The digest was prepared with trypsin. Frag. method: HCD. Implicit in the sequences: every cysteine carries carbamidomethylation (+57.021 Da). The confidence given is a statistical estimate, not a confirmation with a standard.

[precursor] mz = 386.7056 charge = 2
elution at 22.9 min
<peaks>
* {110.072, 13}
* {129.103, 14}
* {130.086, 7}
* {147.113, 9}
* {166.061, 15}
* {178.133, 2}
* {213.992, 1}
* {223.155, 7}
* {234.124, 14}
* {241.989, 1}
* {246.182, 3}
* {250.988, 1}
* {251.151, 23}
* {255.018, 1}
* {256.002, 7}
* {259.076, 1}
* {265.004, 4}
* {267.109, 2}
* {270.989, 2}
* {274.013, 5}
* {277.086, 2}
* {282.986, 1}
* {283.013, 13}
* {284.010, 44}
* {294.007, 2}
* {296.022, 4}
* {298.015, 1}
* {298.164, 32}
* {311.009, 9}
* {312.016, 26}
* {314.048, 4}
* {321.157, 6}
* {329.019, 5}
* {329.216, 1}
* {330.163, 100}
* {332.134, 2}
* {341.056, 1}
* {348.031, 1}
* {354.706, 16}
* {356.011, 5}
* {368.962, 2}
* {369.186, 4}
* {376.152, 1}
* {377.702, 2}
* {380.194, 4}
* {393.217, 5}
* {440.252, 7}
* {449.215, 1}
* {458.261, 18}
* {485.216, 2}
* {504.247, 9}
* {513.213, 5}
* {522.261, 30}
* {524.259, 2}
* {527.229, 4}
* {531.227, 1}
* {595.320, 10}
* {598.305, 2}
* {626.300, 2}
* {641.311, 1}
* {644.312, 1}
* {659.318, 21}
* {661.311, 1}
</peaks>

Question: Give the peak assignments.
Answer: y1 147.11; y2 246.18; y3 393.22; y4 522.26; y5 659.32; y5^2+ 330.16; b2 251.15; b3 380.19; b4 527.23; b5 626.30; y1-H2O 129.10; y1-NH3 130.09; y3-CH4SO 329.22; y4-CH4SO 458.26; y4-H2O 504.25; y5-CH4SO 595.32; y5-H2O 641.31; y5-CH4SO^2+ 298.16; y5-H2O^2+ 321.16; a2 223.16; a5 598.31; p-CH4SO^2+ 354.71; p-H2O^2+ 377.70; int. EM[+15.9949]-H2O 259.08; int. HE 267.11; int. EM[+15.9949] 277.09; int. EM[+15.9949]V 376.15; int. HEM[+15.9949]V 513.21; imm(H) 110.07

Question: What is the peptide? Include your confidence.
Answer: IHEM[+15.9949]VK 0.90; LHEM[+15.9949]VK 0.10
Mass alone cannot separate the I and L versions.